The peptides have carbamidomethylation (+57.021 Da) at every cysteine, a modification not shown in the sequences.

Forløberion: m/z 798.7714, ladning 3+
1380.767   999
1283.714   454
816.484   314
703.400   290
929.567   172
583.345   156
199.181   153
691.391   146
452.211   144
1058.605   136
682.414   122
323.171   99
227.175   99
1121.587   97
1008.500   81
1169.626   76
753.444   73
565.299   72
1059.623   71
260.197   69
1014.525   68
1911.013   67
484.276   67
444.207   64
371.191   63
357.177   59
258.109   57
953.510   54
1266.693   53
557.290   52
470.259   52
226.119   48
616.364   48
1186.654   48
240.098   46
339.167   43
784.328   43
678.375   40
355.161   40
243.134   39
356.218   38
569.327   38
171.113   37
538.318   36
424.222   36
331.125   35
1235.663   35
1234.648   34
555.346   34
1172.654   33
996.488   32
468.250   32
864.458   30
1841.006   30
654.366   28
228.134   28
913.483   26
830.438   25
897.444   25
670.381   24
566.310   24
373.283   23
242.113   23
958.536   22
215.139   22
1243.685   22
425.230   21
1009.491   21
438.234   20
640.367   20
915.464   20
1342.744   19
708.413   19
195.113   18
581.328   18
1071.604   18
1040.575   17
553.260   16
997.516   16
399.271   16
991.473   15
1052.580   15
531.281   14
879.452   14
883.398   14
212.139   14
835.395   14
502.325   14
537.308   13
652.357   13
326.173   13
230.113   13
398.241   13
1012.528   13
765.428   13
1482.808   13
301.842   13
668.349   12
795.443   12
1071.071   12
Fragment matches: 171.113 = int. VA, 195.113 = int. PP, 199.181 = a2, 215.139 = int. LE-CO, 226.119 = int. PQ, 227.175 = b2, 228.134 = int. QV, 230.113 = int. EQ-CO, 240.098 = int. EQ-H2O, 243.134 = int. LE, 258.109 = int. EQ, 260.197 = y2, 323.171 = int. PPQ, 331.125 = int. SNE, 339.167 = int. EQV-H2O, 355.161 = int. PQE, 356.218 = b3, 357.177 = int. EQV, 371.191 = int. LEQ, 373.283 = y3, 398.241 = int. QVVA, 424.222 = int. TPPQ, 444.207 = int. LSNE, 452.211 = int. PPQE, 470.259 = int. LEQV, 484.276 = b4, 502.325 = y4, 565.299 = int. PPQEI, 566.310 = b5-NH3, 581.328 = int. PQEIL, 583.345 = b5, 616.364 = y5, 682.414 = b6, 703.400 = y6, 753.444 = b7, 816.484 = y7, 913.483 = b8, 929.567 = y8, 997.516 = b9-NH3, 1014.525 = b9, 1058.605 = y9, 1169.626 = y10-NH3, 1186.654 = y10, 1266.693 = y11-NH3, 1283.714 = y11, 1380.767 = y12, 1911.013 = y17
Likeliest peptide: LLEQVVACTPPQEILSNELIK (confidence 99%)
Theoretical neutral mass: 2393.2876 Da
Precursor mass error: +2.0 ppm
Bond coverage: 18 of 20
Protein match: GAT domain-containing protein (SMACR_05377, A0A8S8ZJ66)
Order not shown by the fragments: I20-K21

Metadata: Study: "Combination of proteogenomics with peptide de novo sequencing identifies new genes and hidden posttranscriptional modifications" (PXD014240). The sample under study is from Sordaria macrospora. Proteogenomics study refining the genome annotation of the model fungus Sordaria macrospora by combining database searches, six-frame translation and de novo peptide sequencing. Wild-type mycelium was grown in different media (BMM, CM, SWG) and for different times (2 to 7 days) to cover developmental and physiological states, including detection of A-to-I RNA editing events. Sample details: strain: R19027 (wild type); genotype: wild type; genome: PRJNA391581; material: mycelium; time: 7 days; medium: BMM liquid medium; method: trypsin digestion, pH 8. Digestion was done with trypsin.